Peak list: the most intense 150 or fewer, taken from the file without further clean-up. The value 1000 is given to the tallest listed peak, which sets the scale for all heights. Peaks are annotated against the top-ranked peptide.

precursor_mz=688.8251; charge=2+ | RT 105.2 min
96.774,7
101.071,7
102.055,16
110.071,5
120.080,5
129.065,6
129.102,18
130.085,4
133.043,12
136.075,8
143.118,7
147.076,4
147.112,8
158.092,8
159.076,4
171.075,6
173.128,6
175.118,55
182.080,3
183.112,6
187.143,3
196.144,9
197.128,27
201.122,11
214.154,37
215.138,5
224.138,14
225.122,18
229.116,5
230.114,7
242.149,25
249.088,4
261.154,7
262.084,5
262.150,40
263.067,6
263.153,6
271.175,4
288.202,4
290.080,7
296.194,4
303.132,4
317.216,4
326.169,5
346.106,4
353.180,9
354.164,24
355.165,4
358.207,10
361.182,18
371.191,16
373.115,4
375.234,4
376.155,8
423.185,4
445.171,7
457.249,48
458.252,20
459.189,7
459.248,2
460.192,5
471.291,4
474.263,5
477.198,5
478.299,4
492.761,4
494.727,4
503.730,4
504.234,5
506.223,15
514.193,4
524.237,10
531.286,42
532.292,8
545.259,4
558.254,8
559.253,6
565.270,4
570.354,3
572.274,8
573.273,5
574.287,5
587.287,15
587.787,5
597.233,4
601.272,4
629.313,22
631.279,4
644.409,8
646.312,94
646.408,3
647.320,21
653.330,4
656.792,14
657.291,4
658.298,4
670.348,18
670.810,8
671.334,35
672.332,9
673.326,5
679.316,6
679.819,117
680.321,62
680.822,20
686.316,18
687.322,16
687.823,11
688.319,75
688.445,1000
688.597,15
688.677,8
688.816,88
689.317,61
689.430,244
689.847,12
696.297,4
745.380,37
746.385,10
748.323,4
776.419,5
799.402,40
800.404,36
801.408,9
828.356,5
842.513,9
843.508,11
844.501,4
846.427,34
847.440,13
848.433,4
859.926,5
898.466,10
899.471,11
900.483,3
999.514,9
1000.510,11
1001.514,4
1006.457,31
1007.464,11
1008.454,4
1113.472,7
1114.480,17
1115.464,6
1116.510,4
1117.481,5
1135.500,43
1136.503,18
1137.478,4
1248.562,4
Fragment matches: {"175.118": "y1", "361.182": "y3", "474.263": "y4", "531.286": "y5", "646.312": "y6", "745.380": "y7", "846.427": "y8", "1006.457": "y9", "503.730": "y9 2+", "1135.500": "y10", "242.149": "b2", "371.191": "b3", "158.092": "y1-NH3", "494.727": "y9-H2O 2+", "1117.481": "y10-H2O", "224.138": "b2-H2O", "225.122": "b2-NH3", "353.180": "b3-H2O", "354.164": "b3-NH3", "514.193": "b4-NH3", "828.356": "b7-H2O", "101.071": "a1", "214.154": "a2", "679.819": "precursor-H2O 2+", "173.128": "internal TV-CO", "183.112": "internal TV-H2O", "201.122": "internal TV", "262.084": "internal C(+57.02)T", "290.080": "internal EC(+57.02)", "102.055": "immonium E", "133.043": "immonium C(cam)", "355.165": "b3-NH3 isotope", "504.234": "y9 2+ isotope", "532.292": "y5 isotope", "647.320": "y6 isotope", "680.321": "precursor-H2O 2+ isotope", "680.822": "precursor-H2O 2+ 2nd isotope", "746.385": "y7 isotope", "1007.464": "y9 isotope", "1136.503": "y10 isotope"}
Best hit: QLEC(+57.02)TVN(+0.98)GIGER
Estimated confidence: 99%
PTMs: carbamidomethylation on C4 and deamidation on N7
Matched intensity: 27%
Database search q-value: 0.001
Residues the ladder does not order: Q1-L2, G10-E11

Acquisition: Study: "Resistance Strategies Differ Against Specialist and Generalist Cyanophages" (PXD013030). Conditions of this sample: organism: Synechococcus; treatment: cyanophage infection. Enzymatic digestion was performed using trypsin. Fragmentation was carried out by HCD, with Q Exactive as the instrument.